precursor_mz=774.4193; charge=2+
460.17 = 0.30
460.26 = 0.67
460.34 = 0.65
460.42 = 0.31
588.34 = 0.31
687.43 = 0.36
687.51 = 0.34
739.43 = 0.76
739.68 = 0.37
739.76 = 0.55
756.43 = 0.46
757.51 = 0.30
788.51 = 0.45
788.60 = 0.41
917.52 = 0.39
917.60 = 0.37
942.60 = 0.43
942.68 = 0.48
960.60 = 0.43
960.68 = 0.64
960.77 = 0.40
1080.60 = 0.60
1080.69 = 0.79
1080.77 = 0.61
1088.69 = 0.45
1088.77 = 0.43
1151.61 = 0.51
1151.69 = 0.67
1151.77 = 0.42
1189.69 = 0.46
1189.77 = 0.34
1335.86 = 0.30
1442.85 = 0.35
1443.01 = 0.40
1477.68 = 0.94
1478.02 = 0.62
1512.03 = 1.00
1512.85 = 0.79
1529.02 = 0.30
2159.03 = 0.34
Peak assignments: {"460.26": "y4+", "588.34": "y5+ +Q", "687.43": "y6+ +V", "788.51": "y7+ +T", "917.52": "y8+ +E", "1080.69": "y9+ +Y", "1151.69": "y10+ +A", "1335.86": "y12+ +AI", "960.68": "b9+", "1088.69": "b10+ +Q", "1189.69": "b11+ +T", "942.68": "b9-H2O+"}
Candidate: VIAIAYETVQTPDK (prob. 99%)
Formula: C70H114N16O23; Calculated monoisotopic mass: 1546.8243 Da; Cleavages seen: 9 of 13; Precursor neutral mass: 1546.824 Da; Residues whose order the peaks leave open: V1-I2, A3-I4, P12-K14

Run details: Species in the dataset: Mycoplasmoides genitalium G37 and Mycoplasma mycoides subsp. capri str. GM12. The peptides result from digestion with trypsin. The mass spectrometer used for acquisition was LTQ Orbitrap Velos Pro. Fragment masses are of low resolution, good to about 0.5 m/z.